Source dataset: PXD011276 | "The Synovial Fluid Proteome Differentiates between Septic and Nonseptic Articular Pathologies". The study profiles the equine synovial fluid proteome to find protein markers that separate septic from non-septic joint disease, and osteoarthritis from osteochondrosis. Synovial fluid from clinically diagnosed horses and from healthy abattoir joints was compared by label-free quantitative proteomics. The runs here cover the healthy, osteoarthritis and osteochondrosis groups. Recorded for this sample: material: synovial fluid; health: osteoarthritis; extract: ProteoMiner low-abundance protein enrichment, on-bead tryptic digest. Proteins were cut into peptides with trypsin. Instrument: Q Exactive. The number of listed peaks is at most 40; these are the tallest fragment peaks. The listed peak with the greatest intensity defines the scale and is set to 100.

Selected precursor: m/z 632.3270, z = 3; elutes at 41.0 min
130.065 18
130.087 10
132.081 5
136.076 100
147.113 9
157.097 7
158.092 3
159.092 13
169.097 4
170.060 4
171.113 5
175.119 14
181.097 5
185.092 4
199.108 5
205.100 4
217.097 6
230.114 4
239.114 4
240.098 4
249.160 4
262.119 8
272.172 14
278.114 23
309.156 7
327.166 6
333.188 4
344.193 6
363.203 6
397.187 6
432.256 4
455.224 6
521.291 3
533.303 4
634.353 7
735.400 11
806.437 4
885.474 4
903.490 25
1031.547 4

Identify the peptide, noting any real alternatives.
GGYIFPTQQPATTTVASR (99%)

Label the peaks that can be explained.
y1 175.12 | y3 333.19 | y4 432.26 | y5 533.30 | y6 634.35 | y7 735.40 | y8 806.44 | y9 903.49 | y10 1031.55 | b3 278.11 | y1-NH3 158.09 | y9-H2O 885.47 | internal PA 169.10 | internal VA 171.11 | internal PT-H2O 181.10 | internal PT 199.11 | internal TQ 230.11 | internal PTQ-H2O 309.16 | internal PTQ 327.17 | internal PTQQ 455.22 | imm Y 136.08

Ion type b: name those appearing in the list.
b3.